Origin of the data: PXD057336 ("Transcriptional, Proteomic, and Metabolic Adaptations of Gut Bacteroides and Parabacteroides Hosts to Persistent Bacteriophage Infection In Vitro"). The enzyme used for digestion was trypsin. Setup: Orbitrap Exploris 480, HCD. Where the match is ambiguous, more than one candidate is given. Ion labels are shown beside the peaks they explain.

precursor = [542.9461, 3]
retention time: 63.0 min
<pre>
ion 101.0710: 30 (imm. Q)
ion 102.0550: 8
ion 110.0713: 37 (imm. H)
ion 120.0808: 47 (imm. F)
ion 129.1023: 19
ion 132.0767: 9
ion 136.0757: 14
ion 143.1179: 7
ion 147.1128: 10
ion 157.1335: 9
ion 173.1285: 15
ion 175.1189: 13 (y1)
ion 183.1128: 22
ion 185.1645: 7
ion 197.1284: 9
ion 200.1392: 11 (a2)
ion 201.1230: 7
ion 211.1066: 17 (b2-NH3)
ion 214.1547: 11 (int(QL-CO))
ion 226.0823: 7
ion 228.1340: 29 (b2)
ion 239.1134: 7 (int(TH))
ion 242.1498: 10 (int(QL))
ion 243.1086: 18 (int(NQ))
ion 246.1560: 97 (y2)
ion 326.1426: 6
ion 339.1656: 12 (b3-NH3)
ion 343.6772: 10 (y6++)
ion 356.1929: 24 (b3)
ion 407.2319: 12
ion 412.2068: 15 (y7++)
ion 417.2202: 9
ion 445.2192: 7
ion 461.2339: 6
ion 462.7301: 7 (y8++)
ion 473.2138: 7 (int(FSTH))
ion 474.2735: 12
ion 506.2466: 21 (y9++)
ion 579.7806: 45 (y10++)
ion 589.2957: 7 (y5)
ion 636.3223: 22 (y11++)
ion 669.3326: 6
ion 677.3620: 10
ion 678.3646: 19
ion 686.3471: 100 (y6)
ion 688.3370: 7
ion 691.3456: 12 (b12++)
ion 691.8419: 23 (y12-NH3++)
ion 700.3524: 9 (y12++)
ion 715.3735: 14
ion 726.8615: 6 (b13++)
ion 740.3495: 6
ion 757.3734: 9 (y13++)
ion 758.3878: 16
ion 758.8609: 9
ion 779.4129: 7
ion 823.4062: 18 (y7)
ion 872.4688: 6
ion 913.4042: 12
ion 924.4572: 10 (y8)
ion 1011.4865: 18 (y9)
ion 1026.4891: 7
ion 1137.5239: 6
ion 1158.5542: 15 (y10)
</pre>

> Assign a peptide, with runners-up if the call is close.
LNQLFSTHPDLDAR
P(correct): 99%
Also possible: n/a

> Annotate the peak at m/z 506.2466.
m/z 506.2466 is due to y9++, that is, the last 9 residues (STHPDLDAR), charge 2+.